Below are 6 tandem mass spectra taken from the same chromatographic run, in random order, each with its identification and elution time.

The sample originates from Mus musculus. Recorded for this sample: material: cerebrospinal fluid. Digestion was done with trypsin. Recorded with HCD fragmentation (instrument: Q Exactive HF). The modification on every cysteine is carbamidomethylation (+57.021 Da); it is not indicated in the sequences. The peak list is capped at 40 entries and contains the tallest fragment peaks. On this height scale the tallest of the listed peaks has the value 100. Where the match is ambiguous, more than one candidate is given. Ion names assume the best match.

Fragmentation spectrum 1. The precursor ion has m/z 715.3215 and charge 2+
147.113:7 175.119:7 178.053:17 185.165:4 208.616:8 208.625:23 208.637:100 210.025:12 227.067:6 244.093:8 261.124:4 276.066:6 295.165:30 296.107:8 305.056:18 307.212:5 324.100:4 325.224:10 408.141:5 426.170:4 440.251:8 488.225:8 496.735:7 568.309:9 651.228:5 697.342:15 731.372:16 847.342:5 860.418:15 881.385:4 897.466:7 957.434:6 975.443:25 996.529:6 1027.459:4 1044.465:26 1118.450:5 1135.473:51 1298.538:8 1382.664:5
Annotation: [(295.165, "y2 +YL"), (325.224, "b3 +KPV"), (440.251, "b4 +D"), (568.309, "b5 +Q"), (731.372, "b6 +Y"), (860.418, "b7 +E"), (975.443, "b8 +D"), (488.225, "b8^2"), (1135.473, "b9 +C"), (1298.538, "b10 +Y"), (307.212, "b3-H2O"), (957.434, "b8-H2O"), (1118.450, "b9-NH3"), (408.141, "internal YED")]
Interpretation: KPVDQYEDCYL (prob. 0.99)
Recorded at 57.7 min

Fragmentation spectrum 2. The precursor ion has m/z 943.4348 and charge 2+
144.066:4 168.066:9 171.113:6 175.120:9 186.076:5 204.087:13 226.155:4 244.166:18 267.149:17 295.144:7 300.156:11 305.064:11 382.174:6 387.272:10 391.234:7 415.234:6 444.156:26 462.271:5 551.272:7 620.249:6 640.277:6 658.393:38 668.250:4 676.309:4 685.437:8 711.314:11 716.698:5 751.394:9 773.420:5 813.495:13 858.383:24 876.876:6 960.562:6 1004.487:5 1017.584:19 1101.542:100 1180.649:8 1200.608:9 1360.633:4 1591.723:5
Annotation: [(244.166, "y2 +PK"), (391.234, "y3 +F"), (462.271, "y4 +A"), (658.393, "y6 +PV"), (773.420, "y7 +D"), (1004.487, "y9 +CA"), (1101.542, "y10 +P"), (551.272, "y10^2"), (1200.608, "y11 +V"), (1360.633, "y12 +C"), (1591.723, "y15 +SGS"), (295.144, "b2 +FF"), (382.174, "b3 +S"), (226.155, "y2-H2O"), (668.250, "b6-H2O"), (267.149, "a2"), (171.113, "internal VA"), (415.234, "internal PVAF"), (444.156, "internal PCAD"), (640.277, "internal PCADPV")]
Interpretation: FFSGSCVPCADPVAFPK (prob. 0.99)
Recorded at 87.8 min

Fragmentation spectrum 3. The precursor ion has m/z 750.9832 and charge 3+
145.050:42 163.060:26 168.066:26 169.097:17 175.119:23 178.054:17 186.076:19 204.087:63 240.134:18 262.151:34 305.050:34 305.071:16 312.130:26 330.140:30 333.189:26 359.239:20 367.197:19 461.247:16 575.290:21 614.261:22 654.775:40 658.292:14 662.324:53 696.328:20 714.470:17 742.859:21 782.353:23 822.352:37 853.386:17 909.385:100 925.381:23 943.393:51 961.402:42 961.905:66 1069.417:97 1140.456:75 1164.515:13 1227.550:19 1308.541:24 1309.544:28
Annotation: [(175.119, "y1 +R"), (262.151, "y2 +S"), (333.189, "y3 +A"), (461.247, "y4 +Q"), (575.290, "y5 +N"), (662.324, "y6 +S"), (822.352, "y7 +C"), (909.385, "y8 +S"), (1069.417, "y9 +C"), (1140.456, "y10 +A"), (1308.541, "y12 +PA"), (654.775, "y12^2"), (961.402, "y18^2"), (330.140, "b5"), (696.328, "b9"), (943.393, "b11 +SC"), (312.130, "b5-H2O"), (925.381, "b11-H2O"), (1164.515, "b14-H2O"), (169.097, "internal PA"), (240.134, "internal PAA"), (367.197, "internal PPAT"), (614.261, "internal PPATSC"), (961.905, "y18^2 iso1"), (1309.544, "y12 iso1")]
Interpretation: AGGGSPPATSCPAACSCSNQASR (prob. 0.99)
Recorded at 25.4 min

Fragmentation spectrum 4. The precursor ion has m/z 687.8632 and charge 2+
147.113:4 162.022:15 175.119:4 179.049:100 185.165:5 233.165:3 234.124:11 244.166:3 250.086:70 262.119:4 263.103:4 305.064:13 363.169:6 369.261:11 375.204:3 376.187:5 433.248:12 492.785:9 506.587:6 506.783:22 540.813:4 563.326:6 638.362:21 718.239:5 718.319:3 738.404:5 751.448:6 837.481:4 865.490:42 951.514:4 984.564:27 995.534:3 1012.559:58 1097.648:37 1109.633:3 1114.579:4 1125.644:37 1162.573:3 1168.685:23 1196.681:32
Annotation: [(179.049, "y1 +C"), (250.086, "y2 +A"), (363.169, "y3 +L"), (1162.573, "y10"), (369.261, "b3 +LVR"), (638.362, "b6 +PGD"), (751.448, "b7 +I"), (865.490, "b8 +N"), (433.248, "b8^2"), (1012.559, "b9 +F"), (506.783, "b9^2"), (1125.644, "b10 +L"), (563.326, "b10^2"), (1196.681, "b11 +A"), (995.534, "b9-NH3"), (185.165, "a2"), (984.564, "a9"), (1097.648, "a10"), (1168.685, "a11"), (234.124, "internal NF-CO"), (262.119, "internal NF"), (375.204, "internal INF")]
Interpretation: LVRPGDINFLAC (prob. 0.99)
Recorded at 87.4 min

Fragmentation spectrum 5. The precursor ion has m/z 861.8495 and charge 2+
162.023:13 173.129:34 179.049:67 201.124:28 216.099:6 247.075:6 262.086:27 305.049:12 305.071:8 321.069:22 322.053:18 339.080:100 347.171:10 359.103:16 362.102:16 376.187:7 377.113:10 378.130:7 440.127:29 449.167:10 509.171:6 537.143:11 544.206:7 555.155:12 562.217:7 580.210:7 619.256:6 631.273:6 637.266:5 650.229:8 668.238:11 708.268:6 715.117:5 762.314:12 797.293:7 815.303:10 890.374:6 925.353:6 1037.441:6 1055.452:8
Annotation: [(179.049, "y1 +C"), (339.080, "y2 +C"), (440.127, "y3 +T"), (555.155, "y4 +D"), (668.238, "y5 +L"), (815.303, "y6 +F"), (201.124, "b2 +TV"), (562.217, "b5 +MDD"), (1055.452, "b9"), (321.069, "y2-H2O"), (537.143, "y4-H2O"), (650.229, "y5-H2O"), (797.293, "y6-H2O"), (925.353, "y7-H2O"), (544.206, "b5-H2O"), (762.314, "b7-H2O"), (890.374, "b8-H2O"), (1037.441, "b9-H2O"), (173.129, "a2"), (247.075, "internal MD"), (262.086, "internal TC"), (347.171, "internal FAQ"), (359.103, "internal DTC-H2O"), (362.102, "internal MDD"), (376.187, "internal FLD"), (377.113, "internal DTC"), (378.130, "internal DDF"), (449.167, "internal DDFA"), (509.171, "internal MDDF")]
Interpretation: TVMDDFAQFLDTCC (prob. 0.99)
Recorded at 111.2 min

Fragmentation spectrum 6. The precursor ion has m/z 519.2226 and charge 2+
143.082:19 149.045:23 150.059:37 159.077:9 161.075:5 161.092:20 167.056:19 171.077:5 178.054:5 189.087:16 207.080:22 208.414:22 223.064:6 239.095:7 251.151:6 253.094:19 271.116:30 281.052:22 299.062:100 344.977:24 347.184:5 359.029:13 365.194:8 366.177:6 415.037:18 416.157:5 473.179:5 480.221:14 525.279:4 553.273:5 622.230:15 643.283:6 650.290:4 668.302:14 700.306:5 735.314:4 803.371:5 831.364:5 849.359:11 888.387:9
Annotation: [(150.059, "y1 +M"), (207.080, "y2 +G"), (622.230, "y5 +HDY"), (735.314, "y6 +L"), (849.359, "y7 +N"), (189.087, "b2 +ST"), (553.273, "b5 +NLH"), (668.302, "b6 +D"), (831.364, "b7 +Y"), (888.387, "b8 +G"), (171.077, "b2-H2O"), (650.290, "b6-H2O"), (161.092, "a2"), (525.279, "a5"), (803.371, "a7"), (365.194, "internal NLH"), (366.177, "internal LHD"), (416.157, "internal HDY"), (473.179, "internal HDYG"), (480.221, "internal NLHD")]
Interpretation: STNLHDYGM (prob. 0.99)
Recorded at 43.5 min